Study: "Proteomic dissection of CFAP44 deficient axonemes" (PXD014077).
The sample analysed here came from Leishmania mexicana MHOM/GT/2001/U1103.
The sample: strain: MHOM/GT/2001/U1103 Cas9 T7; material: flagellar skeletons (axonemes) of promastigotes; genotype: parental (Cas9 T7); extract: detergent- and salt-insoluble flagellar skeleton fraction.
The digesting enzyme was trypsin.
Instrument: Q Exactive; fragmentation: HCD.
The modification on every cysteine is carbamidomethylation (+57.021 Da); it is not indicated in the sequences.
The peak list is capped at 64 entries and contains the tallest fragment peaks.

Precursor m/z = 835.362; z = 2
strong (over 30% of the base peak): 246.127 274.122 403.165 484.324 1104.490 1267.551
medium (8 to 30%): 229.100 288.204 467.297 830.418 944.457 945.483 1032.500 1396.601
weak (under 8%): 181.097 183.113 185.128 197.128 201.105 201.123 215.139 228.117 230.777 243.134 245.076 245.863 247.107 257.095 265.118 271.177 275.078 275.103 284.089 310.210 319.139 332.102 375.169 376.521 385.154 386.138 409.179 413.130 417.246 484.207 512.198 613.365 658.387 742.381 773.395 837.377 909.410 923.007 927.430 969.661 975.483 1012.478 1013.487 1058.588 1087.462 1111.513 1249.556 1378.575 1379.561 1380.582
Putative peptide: CLEYCNGCEPVIR
Reliability: high, 99%
Other contenders: n/a
Elemental formula: C68H108N20O23S3 | Share of listed intensity explained: 78% | Bonds covered: 9 of 12 | Residues the ladder does not order: C1-L2, P10-V11, I12-R13
Peak annotations:
ion	m/z
y2	288.204
y4	484.324
y5	613.365
y6	773.395
y7	830.418
y8	944.457
y9	1104.490
y10	1267.551
y11	1396.601
b2	274.122
b3	403.165
y2-NH3	271.177
y4-NH3	467.297
y8-NH3	927.430
y9-NH3	1087.462
y10-H2O	1249.556
y11-H2O	1378.575
y11-NH3	1379.561
b3-H2O	385.154
a2	246.127
a3	375.169
internal-PV	197.128
internal-LE-CO	215.139
internal-LE	243.134
internal-PVI	310.210
internal-CNG	332.102